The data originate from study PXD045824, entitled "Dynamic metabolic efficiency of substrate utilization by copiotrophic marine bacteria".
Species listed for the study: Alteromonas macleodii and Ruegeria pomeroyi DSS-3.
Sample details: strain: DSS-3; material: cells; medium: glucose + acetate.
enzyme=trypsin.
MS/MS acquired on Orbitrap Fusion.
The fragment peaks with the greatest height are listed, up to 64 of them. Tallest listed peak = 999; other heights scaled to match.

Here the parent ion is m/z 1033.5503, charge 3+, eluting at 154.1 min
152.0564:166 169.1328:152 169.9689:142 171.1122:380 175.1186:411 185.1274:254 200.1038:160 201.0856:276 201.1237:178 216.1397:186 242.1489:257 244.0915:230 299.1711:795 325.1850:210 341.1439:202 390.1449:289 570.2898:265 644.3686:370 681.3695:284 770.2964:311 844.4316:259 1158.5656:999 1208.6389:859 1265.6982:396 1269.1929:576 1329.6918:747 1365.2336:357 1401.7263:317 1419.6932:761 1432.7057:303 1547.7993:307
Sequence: GIQAAEISAILKDQIKNFGQEAEVAEIGR - highly likely
PTMs: none | Formula: C135H224N38O45 | Precursor mass error: -3.8 ppm | Share of listed intensity explained: 67% | Backbone bonds with an ion: 11 of 28 | Protein: ATP synthase subunit alpha (atpA, Q5LNN9) | Measured neutral mass: 3097.629 Da | Residues the ladder does not order: G1-I2, S8-I15, N17-F18, G19-E23, V24-G28
Ion assignments:
152.0564 166 ?
169.1328 152 ?
169.9689 142 ?
171.1122 380 b2
175.1186 411 y1
185.1274 254 int AI
200.1038 160 int QA
201.0856 276 int AE
201.1237 178 int IS
216.1397 186 ?
242.1489 257 int IQ
244.0915 230 int DQ
299.1711 795 b3
325.1850 210 ?
341.1439 202 ?
390.1449 289 ?
570.2898 265 b6
644.3686 370 y6
681.3695 284 ?
770.2964 311 ?
844.4316 259 ?
1158.5656 999 y11
1208.6389 859 y22++
1265.6982 396 ?
1269.1929 576 ?
1329.6918 747 y24++
1365.2336 357 y25++
1401.7263 317 ?
1419.6932 761 y13
1432.7057 303 ?
1547.7993 307 y14